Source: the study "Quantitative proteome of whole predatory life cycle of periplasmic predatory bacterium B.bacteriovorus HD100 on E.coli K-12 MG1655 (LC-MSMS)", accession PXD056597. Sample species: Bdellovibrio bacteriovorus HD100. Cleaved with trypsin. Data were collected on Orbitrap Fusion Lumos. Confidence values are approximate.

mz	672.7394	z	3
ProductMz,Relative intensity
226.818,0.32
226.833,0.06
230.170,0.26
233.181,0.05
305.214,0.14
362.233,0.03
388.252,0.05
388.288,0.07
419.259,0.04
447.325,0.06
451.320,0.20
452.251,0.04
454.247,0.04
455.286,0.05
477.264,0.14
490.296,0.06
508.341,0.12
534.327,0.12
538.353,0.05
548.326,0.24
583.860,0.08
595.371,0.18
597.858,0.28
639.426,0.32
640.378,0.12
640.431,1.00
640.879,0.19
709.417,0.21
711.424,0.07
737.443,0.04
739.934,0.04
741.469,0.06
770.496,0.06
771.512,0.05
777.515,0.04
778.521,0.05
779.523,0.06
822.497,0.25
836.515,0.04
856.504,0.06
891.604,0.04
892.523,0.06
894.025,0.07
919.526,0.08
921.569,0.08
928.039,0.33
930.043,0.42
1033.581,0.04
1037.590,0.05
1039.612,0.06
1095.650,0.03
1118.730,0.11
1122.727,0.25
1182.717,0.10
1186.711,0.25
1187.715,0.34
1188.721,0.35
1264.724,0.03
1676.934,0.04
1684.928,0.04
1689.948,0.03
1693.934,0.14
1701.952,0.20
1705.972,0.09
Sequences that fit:
#1 [+304.2071]-GDK[+304.2071]WVLNGSK[+304.2071] | very strong
Mods: a TMTpro tag on the N-terminus, a TMTpro tag on K3 and a TMTpro tag on K10
Backbone bonds with an ion: 9 of 9
Protein's organism: Bdellovibrio bacteriovorus
Peak identities:
mz,ion
451.320,y1
538.353,y2
595.371,y3
709.417,y4
822.497,y5
921.569,y6
362.233,b1
477.264,b2
455.286,b3++
1095.650,b4
548.326,b4++
597.858,b5++
711.424,b7++
739.934,b8++
305.214,whole tag